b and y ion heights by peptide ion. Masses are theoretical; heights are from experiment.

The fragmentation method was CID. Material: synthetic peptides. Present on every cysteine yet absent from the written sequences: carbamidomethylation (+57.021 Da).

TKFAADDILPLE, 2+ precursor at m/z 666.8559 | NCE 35
- 261.145 ; intensité 0.03 [y2]
- 358.197 ; intensité 0.53 [y3]
- 448.255 ; intensité 0.03 [b4]
- 471.281 ; intensité 0.11 [y4]
- 519.293 ; intensité 0.04 [b5]
- 536.787 ; intensité 0.06 [b10(2+)]
- 584.365 ; intensité 0.03 [y5]
- 593.329 ; intensité 0.11 [b11(2+)]
- 634.320 ; intensité 0.06 [b6]
- 699.392 ; intensité 0.02 [y6]
- 749.346 ; intensité 0.02 [b7]
- 814.419 ; intensité 0.02 [y7]
- 862.430 ; intensité 0.14 [b8]
- 885.456 ; intensité 0.03 [y8]
- 956.494 ; intensité 0.01 [y9]
- 975.515 ; intensité 1.00 [b9]
- 1072.567 ; intensité 0.02 [b10]
- 1103.562 ; intensité 0.03 [y10]
- 1185.651 ; intensité 0.05 [b11]

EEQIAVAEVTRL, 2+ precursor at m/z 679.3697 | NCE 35
- 288.203 ; intensité 0.14 [y2]
- 387.151 ; intensité 0.07 [b3]
- 389.251 ; intensité 0.14 [y3]
- 394.237 ; intensité 0.02 [y7(2+)]
- 486.298 ; intensité 0.02 [y9(2+)]
- 488.319 ; intensité 0.16 [y4]
- 500.235 ; intensité 0.09 [b4]
- 550.327 ; intensité 0.07 [y10(2+)]
- 571.272 ; intensité 0.18 [b5]
- 613.822 ; intensité 1.00 [b11(2+)]
- 614.848 ; intensité 0.75 [y11(2+)]
- 617.362 ; intensité 0.27 [y5]
- 670.341 ; intensité 0.64 [b6]
- 688.399 ; intensité 0.57 [y6]
- 741.378 ; intensité 0.18 [b7]
- 787.467 ; intensité 0.30 [y7]
- 858.504 ; intensité 0.30 [y8]
- 870.420 ; intensité 0.09 [b8]
- 969.489 ; intensité 0.14 [b9]
- 971.588 ; intensité 0.09 [y9]
- 1070.536 ; intensité 0.14 [b10]
- 1099.647 ; intensité 0.05 [y10]

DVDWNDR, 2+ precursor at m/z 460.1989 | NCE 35
- 215.103 ; intensité 0.27 [b2]
- 290.146 ; intensité 0.02 [y2]
- 330.130 ; intensité 0.08 [b3]
- 353.151 ; intensité 0.05 [y5(2+)]
- 402.685 ; intensité 0.01 [y6(2+)]
- 404.189 ; intensité 0.11 [y3]
- 516.209 ; intensité 0.05 [b4]
- 590.268 ; intensité 0.15 [y4]
- 630.252 ; intensité 0.01 [b5]
- 705.295 ; intensité 1.00 [y5]